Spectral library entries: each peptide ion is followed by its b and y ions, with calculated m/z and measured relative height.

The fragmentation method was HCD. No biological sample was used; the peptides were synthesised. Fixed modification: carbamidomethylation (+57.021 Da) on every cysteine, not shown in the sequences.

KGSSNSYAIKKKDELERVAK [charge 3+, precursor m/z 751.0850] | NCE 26
1) <peak mz="147.113" i="9.5"/> (y1)
2) <peak mz="186.124" i="5.9"/> (b2)
3) <peak mz="218.150" i="5.7"/> (y2)
4) <peak mz="473.319" i="8.7"/> (y4)
5) <peak mz="544.309" i="6.6"/> (y9(2+))
6) <peak mz="582.822" i="32.3"/> (b11(2+))
7) <peak mz="608.356" i="25.4"/> (y10(2+))
8) <peak mz="646.870" i="27.1"/> (b12(2+))
9) <peak mz="672.404" i="10.3"/> (y11(2+))
10) <peak mz="704.383" i="35.3"/> (b13(2+))
11) <peak mz="728.946" i="8.5"/> (y12(2+))
12) <peak mz="764.464" i="8.1"/> (y13(2+))
13) <peak mz="768.904" i="8.0"/> (b14(2+))
14) <peak mz="795.363" i="10.3"/> (b8)
15) <peak mz="825.446" i="9.2"/> (b15(2+))
16) <peak mz="844.489" i="26.4"/> (y7)
17) <peak mz="889.512" i="8.5"/> (y15(2+))
18) <peak mz="889.968" i="12.6"/> (b16(2+))
19) <peak mz="908.447" i="24.5"/> (b9)
20) <peak mz="959.516" i="38.5"/> (y8)
21) <peak mz="1033.566" i="12.0"/> (y18(2+))
22) <peak mz="1036.542" i="25.7"/> (b10)
23) <peak mz="1053.071" i="19.9"/> (b19(2+))
24) <peak mz="1062.076" i="100.0"/> (y19(2+))
25) <peak mz="1087.611" i="32.0"/> (y9)
26) <peak mz="1215.706" i="10.0"/> (y10)

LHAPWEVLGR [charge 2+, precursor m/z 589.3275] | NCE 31
1) <peak mz="175.119" i="2.3"/> (y1)
2) <peak mz="232.140" i="1.6"/> (y2)
3) <peak mz="251.150" i="75.3"/> (b2)
4) <peak mz="322.187" i="53.2"/> (b3)
5) <peak mz="345.224" i="1.5"/> (y3)
6) <peak mz="380.211" i="0.4"/> (y6(2+))
7) <peak mz="428.737" i="5.6"/> (y7(2+))
8) <peak mz="444.293" i="4.3"/> (y4)
9) <peak mz="464.256" i="3.4"/> (y8(2+))
10) <peak mz="532.785" i="17.3"/> (y9(2+))
11) <peak mz="573.336" i="3.3"/> (y5)
12) <peak mz="734.362" i="0.5"/> (b6)
13) <peak mz="759.415" i="4.7"/> (y6)
14) <peak mz="833.430" i="0.6"/> (b7)
15) <peak mz="856.468" i="100.0"/> (y7)
16) <peak mz="927.505" i="71.2"/> (y8)
17) <peak mz="946.515" i="0.2"/> (b8)
18) <peak mz="1064.564" i="0.8"/> (y9)

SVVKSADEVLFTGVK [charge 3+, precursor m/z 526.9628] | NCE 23
1) <peak mz="147.113" i="4.7"/> (y1)
2) <peak mz="187.108" i="22.8"/> (b2)
3) <peak mz="246.181" i="0.9"/> (y2)
4) <peak mz="276.163" i="1.9"/> (y5(2+))
5) <peak mz="286.176" i="1.7"/> (b3)
6) <peak mz="303.203" i="5.6"/> (y3)
7) <peak mz="332.705" i="19.7"/> (y6(2+))
8) <peak mz="344.187" i="0.9"/> (b7(2+))
9) <peak mz="382.239" i="7.4"/> (y7(2+))
10) <peak mz="404.250" i="16.5"/> (y4)
11) <peak mz="408.709" i="14.6"/> (b8(2+))
12) <peak mz="458.243" i="10.8"/> (b9(2+))
13) <peak mz="514.785" i="4.5"/> (b10(2+))
14) <peak mz="551.319" i="78.1"/> (y5)
15) <peak mz="572.340" i="0.6"/> (b6)
16) <peak mz="583.309" i="6.9"/> (y11(2+))
17) <peak mz="638.843" i="2.4"/> (b12(2+))
18) <peak mz="647.356" i="6.5"/> (y12(2+))
19) <peak mz="664.403" i="100.0"/> (y6)
20) <peak mz="687.367" i="8.0"/> (b7)
21) <peak mz="696.890" i="75.9"/> (y13(2+))
22) <peak mz="746.424" i="1.0"/> (y14(2+))
23) <peak mz="763.471" i="14.1"/> (y7)
24) <peak mz="816.410" i="73.8"/> (b8)
25) <peak mz="892.514" i="2.1"/> (y8)
26) <peak mz="915.478" i="41.9"/> (b9)
27) <peak mz="1007.541" i="0.7"/> (y9)
28) <peak mz="1028.562" i="5.0"/> (b10)
29) <peak mz="1165.610" i="3.6"/> (y11)

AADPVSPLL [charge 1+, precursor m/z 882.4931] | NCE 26
1) <peak mz="245.186" i="5.0"/> (y2)
2) <peak mz="258.108" i="3.7"/> (b3)
3) <peak mz="342.239" i="70.3"/> (y3)
4) <peak mz="355.161" i="10.8"/> (b4)
5) <peak mz="429.271" i="61.7"/> (y4)
6) <peak mz="454.230" i="21.9"/> (b5)
7) <peak mz="541.262" i="100.0"/> (b6)
8) <peak mz="625.392" i="51.9"/> (y6)
9) <peak mz="638.314" i="6.0"/> (b7)
10) <peak mz="740.419" i="10.6"/> (y7)
11) <peak mz="751.398" i="28.1"/> (b8)

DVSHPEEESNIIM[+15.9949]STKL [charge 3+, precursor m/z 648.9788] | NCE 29
1) <peak mz="132.102" i="55.8"/> (y1)
2) <peak mz="215.103" i="22.0"/> (b2)
3) <peak mz="260.197" i="30.3"/> (y2)
4) <peak mz="354.702" i="15.4"/> (y6(2+))
5) <peak mz="439.194" i="18.1"/> (b4)
6) <peak mz="448.277" i="34.1"/> (y4)
7) <peak mz="462.191" i="8.7"/> (b8(2+))
8) <peak mz="595.312" i="67.1"/> (y5)
9) <peak mz="619.270" i="15.0"/> (b11(2+))
10) <peak mz="708.396" i="100.0"/> (y6)
11) <peak mz="794.332" i="20.2"/> (b7)
12) <peak mz="821.480" i="13.0"/> (y7)
13) <peak mz="923.374" i="17.8"/> (b8)
14) <peak mz="1010.406" i="14.0"/> (b9)
15) <peak mz="1124.449" i="50.9"/> (b10)
16) <peak mz="1237.533" i="12.5"/> (b11)

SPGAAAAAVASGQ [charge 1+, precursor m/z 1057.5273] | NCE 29
1) <peak mz="147.076" i="2.7"/> (y1)
2) <peak mz="185.092" i="1.1"/> (b2)
3) <peak mz="204.098" i="3.7"/> (y2)
4) <peak mz="242.114" i="2.4"/> (b3)
5) <peak mz="291.130" i="7.1"/> (y3)
6) <peak mz="313.151" i="8.2"/> (b4)
7) <peak mz="362.167" i="11.4"/> (y4)
8) <peak mz="384.188" i="16.9"/> (b5)
9) <peak mz="455.225" i="32.3"/> (b6)
10) <peak mz="461.235" i="9.4"/> (y5)
11) <peak mz="526.262" i="57.0"/> (b7)
12) <peak mz="532.273" i="8.7"/> (y6)
13) <peak mz="597.299" i="100.0"/> (b8)
14) <peak mz="603.310" i="7.2"/> (y7)
15) <peak mz="674.347" i="5.1"/> (y8)
16) <peak mz="696.367" i="88.0"/> (b9)
17) <peak mz="745.384" i="2.5"/> (y9)
18) <peak mz="767.405" i="36.8"/> (b10)
19) <peak mz="854.437" i="9.8"/> (b11)
20) <peak mz="873.442" i="1.6"/> (y11)
21) <peak mz="911.458" i="3.9"/> (b12)
22) <peak mz="970.495" i="3.6"/> (y12)

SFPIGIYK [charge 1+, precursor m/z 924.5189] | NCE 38
1) <peak mz="147.113" i="42.9"/> (y1)
2) <peak mz="235.108" i="41.8"/> (b2)
3) <peak mz="310.176" i="100.0"/> (y2)
4) <peak mz="332.160" i="23.6"/> (b3)
5) <peak mz="423.260" i="12.2"/> (y3)
6) <peak mz="445.245" i="4.7"/> (b4)
7) <peak mz="480.282" i="60.9"/> (y4)
8) <peak mz="502.266" i="16.5"/> (b5)
9) <peak mz="593.366" i="10.5"/> (y5)
10) <peak mz="690.419" i="34.0"/> (y6)

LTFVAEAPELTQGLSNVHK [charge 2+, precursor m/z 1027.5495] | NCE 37
1) <peak mz="147.113" i="22.1"/> (y1)
2) <peak mz="215.139" i="28.6"/> (b2)
3) <peak mz="284.172" i="33.3"/> (y2)
4) <peak mz="362.207" i="20.8"/> (b3)
5) <peak mz="584.315" i="18.3"/> (y5)
6) <peak mz="697.399" i="12.3"/> (y6)
7) <peak mz="754.421" i="38.0"/> (y7)
8) <peak mz="983.527" i="24.0"/> (y9)
9) <peak mz="1096.611" i="16.8"/> (y10)
10) <peak mz="1322.706" i="100.0"/> (y12)
11) <peak mz="1393.743" i="29.7"/> (y13)
12) <peak mz="1522.786" i="13.4"/> (y14)

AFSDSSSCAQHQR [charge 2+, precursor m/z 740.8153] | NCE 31
1) <peak mz="175.119" i="22.4"/> (y1)
2) <peak mz="219.113" i="55.1"/> (b2)
3) <peak mz="303.178" i="31.0"/> (y2)
4) <peak mz="440.236" i="31.4"/> (y3)
5) <peak mz="530.733" i="31.9"/> (y9(2+))
6) <peak mz="568.295" i="30.9"/> (y4)
7) <peak mz="588.247" i="21.5"/> (y10(2+))
8) <peak mz="631.763" i="67.8"/> (y11(2+))
9) <peak mz="639.332" i="29.8"/> (y5)
10) <peak mz="705.297" i="28.8"/> (y12(2+))
11) <peak mz="799.363" i="40.2"/> (y6)
12) <peak mz="886.395" i="44.0"/> (y7)
13) <peak mz="973.427" i="45.2"/> (y8)
14) <peak mz="1060.459" i="52.5"/> (y9)
15) <peak mz="1175.486" i="28.0"/> (y10)
16) <peak mz="1262.518" i="100.0"/> (y11)

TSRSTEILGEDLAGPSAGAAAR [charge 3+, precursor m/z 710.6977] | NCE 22
1) <peak mz="246.156" i="1.5"/> (y2)
2) <peak mz="317.193" i="2.4"/> (y3)
3) <peak mz="345.188" i="0.6"/> (b3)
4) <peak mz="350.690" i="33.3"/> (y8(2+))
5) <peak mz="379.201" i="12.8"/> (y9(2+))
6) <peak mz="388.230" i="1.0"/> (y4)
7) <peak mz="414.720" i="5.6"/> (y10(2+))
8) <peak mz="444.743" i="3.2"/> (b8(2+))
9) <peak mz="445.252" i="16.2"/> (y5)
10) <peak mz="471.262" i="2.7"/> (y11(2+))
11) <peak mz="473.254" i="1.6"/> (b9(2+))
12) <peak mz="516.289" i="6.1"/> (y6)
13) <peak mz="528.775" i="2.0"/> (y12(2+))
14) <peak mz="533.268" i="0.9"/> (b5)
15) <peak mz="537.775" i="5.2"/> (b10(2+))
16) <peak mz="593.297" i="0.7"/> (y13(2+))
17) <peak mz="595.288" i="50.2"/> (b11(2+))
18) <peak mz="603.321" i="4.5"/> (y7)
19) <peak mz="621.807" i="4.9"/> (y14(2+))
20) <peak mz="651.830" i="22.0"/> (b12(2+))
21) <peak mz="662.310" i="4.1"/> (b6)
22) <peak mz="678.349" i="11.9"/> (y15(2+))
23) <peak mz="687.349" i="20.4"/> (b13(2+))
24) <peak mz="700.374" i="57.3"/> (y8)
25) <peak mz="715.860" i="12.2"/> (b14(2+))
26) <peak mz="757.395" i="100.0"/> (y9)
27) <peak mz="775.394" i="13.1"/> (b7)
28) <peak mz="807.902" i="0.8"/> (b16(2+))
29) <peak mz="828.432" i="48.3"/> (y10)
30) <peak mz="843.421" i="1.4"/> (b17(2+))
31) <peak mz="849.936" i="0.7"/> (y18(2+))
32) <peak mz="871.931" i="1.4"/> (b18(2+))
33) <peak mz="888.479" i="13.7"/> (b8)
34) <peak mz="907.450" i="0.9"/> (b19(2+))
35) <peak mz="941.516" i="4.3"/> (y11)
36) <peak mz="942.969" i="0.9"/> (b20(2+))
37) <peak mz="945.500" i="3.5"/> (b9)
38) <peak mz="1056.543" i="3.8"/> (y12)
39) <peak mz="1074.543" i="5.0"/> (b10)
40) <peak mz="1185.586" i="0.5"/> (y13)
41) <peak mz="1189.570" i="18.9"/> (b11)
42) <peak mz="1242.607" i="2.4"/> (y14)
43) <peak mz="1302.654" i="5.2"/> (b12)
44) <peak mz="1373.691" i="8.7"/> (b13)
45) <peak mz="1430.712" i="10.1"/> (b14)

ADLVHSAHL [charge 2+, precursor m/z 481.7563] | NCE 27
1) <peak mz="132.102" i="6.3"/> (y1)
2) <peak mz="187.071" i="12.0"/> (b2)
3) <peak mz="269.161" i="19.6"/> (y2)
4) <peak mz="282.648" i="23.4"/> (y5(2+))
5) <peak mz="300.155" i="81.6"/> (b3)
6) <peak mz="332.182" i="21.5"/> (y6(2+))
7) <peak mz="340.198" i="9.2"/> (y3)
8) <peak mz="388.724" i="44.1"/> (y7(2+))
9) <peak mz="399.224" i="7.6"/> (b4)
10) <peak mz="416.209" i="36.0"/> (b8(2+))
11) <peak mz="427.230" i="32.2"/> (y4)
12) <peak mz="446.238" i="25.2"/> (y8(2+))
13) <peak mz="536.283" i="10.3"/> (b5)
14) <peak mz="564.289" i="100.0"/> (y5)
15) <peak mz="623.315" i="4.8"/> (b6)
16) <peak mz="663.357" i="39.3"/> (y6)
17) <peak mz="694.352" i="12.2"/> (b7)
18) <peak mz="776.441" i="13.1"/> (y7)
19) <peak mz="831.411" i="9.0"/> (b8)
20) <peak mz="891.468" i="5.8"/> (y8)

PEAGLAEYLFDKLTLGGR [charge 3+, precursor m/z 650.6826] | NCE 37
1) <peak mz="175.119" i="21.4"/> (y1)
2) <peak mz="227.103" i="100.0"/> (b2)
3) <peak mz="232.140" i="7.5"/> (y2)
4) <peak mz="289.162" i="30.4"/> (y3)
5) <peak mz="298.140" i="28.2"/> (b3)
6) <peak mz="355.161" i="19.8"/> (b4)
7) <peak mz="372.740" i="9.3"/> (y7(2+))
8) <peak mz="402.246" i="26.2"/> (y4)
9) <peak mz="468.245" i="14.5"/> (b5)
10) <peak mz="503.294" i="84.4"/> (y5)
11) <peak mz="503.788" i="14.4"/> (y9(2+))
12) <peak mz="539.282" i="11.2"/> (b6)
13) <peak mz="616.378" i="74.4"/> (y6)
14) <peak mz="641.861" i="24.3"/> (y11(2+))
15) <peak mz="668.325" i="30.2"/> (b7)
16) <peak mz="706.383" i="9.6"/> (y12(2+))
17) <peak mz="741.901" i="18.1"/> (y13(2+))
18) <peak mz="744.473" i="78.0"/> (y7)
19) <peak mz="798.443" i="7.3"/> (y14(2+))
20) <peak mz="826.954" i="12.0"/> (y15(2+))
21) <peak mz="831.388" i="15.9"/> (b8)
22) <peak mz="859.500" i="73.2"/> (y8)
23) <peak mz="862.473" i="14.4"/> (y16(2+))
24) <peak mz="1006.568" i="97.8"/> (y9)
25) <peak mz="1119.652" i="55.9"/> (y10)
26) <peak mz="1282.715" i="36.4"/> (y11)
27) <peak mz="1411.758" i="28.5"/> (y12)
28) <peak mz="1482.795" i="16.9"/> (y13)